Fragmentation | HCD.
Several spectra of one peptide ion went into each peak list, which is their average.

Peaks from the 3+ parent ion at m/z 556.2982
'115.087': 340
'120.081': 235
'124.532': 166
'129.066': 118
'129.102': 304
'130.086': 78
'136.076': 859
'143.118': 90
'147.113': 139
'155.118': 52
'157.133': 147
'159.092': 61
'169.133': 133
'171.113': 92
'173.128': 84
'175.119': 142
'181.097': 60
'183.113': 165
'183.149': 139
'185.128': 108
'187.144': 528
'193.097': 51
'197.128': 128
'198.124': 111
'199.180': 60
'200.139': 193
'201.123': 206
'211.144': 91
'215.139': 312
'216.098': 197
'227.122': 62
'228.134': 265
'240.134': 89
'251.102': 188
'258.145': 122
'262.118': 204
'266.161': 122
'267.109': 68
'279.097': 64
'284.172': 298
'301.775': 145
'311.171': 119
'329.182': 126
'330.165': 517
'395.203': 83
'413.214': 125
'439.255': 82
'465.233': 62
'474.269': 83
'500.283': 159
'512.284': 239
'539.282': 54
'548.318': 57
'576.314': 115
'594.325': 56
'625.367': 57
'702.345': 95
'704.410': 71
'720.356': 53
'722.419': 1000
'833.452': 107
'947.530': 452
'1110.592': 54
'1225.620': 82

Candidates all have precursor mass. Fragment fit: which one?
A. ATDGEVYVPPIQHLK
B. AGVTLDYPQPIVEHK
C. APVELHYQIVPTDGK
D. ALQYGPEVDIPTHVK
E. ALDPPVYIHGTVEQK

B (AGVTLDYPQPIVEHK).

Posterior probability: 99%
Peaks accounted for:
ion	m/z
y1	147.11
y2	284.17
y3	413.21
y4	512.28
y5	625.37
y6	722.42
y8	947.53
y8^2	474.27
y9	1110.59
y10	1225.62
b2	129.07
b3	228.13
b4	329.18
b7	720.36
y1-H2O	129.10
y1-NH3	130.09
y2-H2O	266.16
y3-H2O	395.20
y6-H2O	704.41
y7-NH3	833.45
b4-H2O	311.17
b6-H2O	539.28
b7-H2O	702.35
a3	200.14
int. VT-CO	173.13
int. VT-H2O	183.11
int. PI-CO	183.15
int. TL-CO	187.14
int. TL-H2O	197.13
int. VT	201.12
int. PI	211.14
int. TL	215.14
int. GVT-H2O	240.13
int. DY-CO	251.10
int. GVT	258.15
int. EH	267.11
int. DY	279.10
int. TLD	330.17
int. PIVE	439.26
int. PIVEH	576.31
imm(Y)	136.08